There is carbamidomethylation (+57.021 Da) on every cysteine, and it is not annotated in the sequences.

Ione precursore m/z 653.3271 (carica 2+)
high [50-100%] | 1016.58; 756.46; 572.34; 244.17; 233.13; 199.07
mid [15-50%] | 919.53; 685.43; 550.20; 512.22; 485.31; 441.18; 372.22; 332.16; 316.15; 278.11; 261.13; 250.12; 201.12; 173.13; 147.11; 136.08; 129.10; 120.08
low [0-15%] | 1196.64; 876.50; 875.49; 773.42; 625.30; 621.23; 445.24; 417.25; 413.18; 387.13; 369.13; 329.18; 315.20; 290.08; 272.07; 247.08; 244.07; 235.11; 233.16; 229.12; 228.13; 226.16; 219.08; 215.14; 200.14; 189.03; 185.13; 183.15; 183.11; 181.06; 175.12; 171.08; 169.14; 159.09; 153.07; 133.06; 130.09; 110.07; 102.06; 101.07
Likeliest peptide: (+27.99)-CTPYAISLGAPK, 0.90
Modifications: formylation on the N-terminus
Molecular formula: C58H92N14O18S
Monoisotopic mass: 1304.6435 Da
Bonds covered: 11 of 11
Organism: Sordaria macrospora
Measured neutral mass: 1304.640 Da
Residues the ladder does not order: none
What each peak is: 1016.58 [y10+], 244.17 [y2+], 756.46 [y8+], 572.34 [y6+], 233.13 [int(PY-CO)], 919.53 [y9+], 685.43 [y7+], 332.16 [int(PYA)], 261.13 [int(PY)], 136.08 [imm(Y)], 173.13 [int(IS-CO)], 372.22 [y4+], 129.10 [y1-H2O+], 201.12 [int(IS)], 485.31 [y5+], 550.20 [b4+], 147.11 [y1+], 315.20 [y3+], 189.03 [b1+], 226.16 [y2-H2O+], 290.08 [b2+], 621.23 [b5+], 272.07 [b2-H2O+], 387.13 [b3+], 130.09 [y1-NH3+], 445.24 [int(PYAI)], 369.13 [b3-H2O+], 329.18 [int(SLGA)], 185.13 [int(AI)], 183.11 [int(IS-H2O)]

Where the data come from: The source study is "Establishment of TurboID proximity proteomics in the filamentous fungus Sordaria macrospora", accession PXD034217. The sample was taken from Sordaria macrospora. Sample conditions: material: mycelium; medium: Sordaria Westergaard's medium with 50 nM biotin and 40 mg/L arginine; time: 4 days growth; treatment: biotin boost 10 µM, 30 min; extract: biotin affinity purification (Strep-Tactin). Digestion protease: trypsin. MS instrument: Q Exactive HF. The software merged each recognised isotope cluster into one peak at charge 1.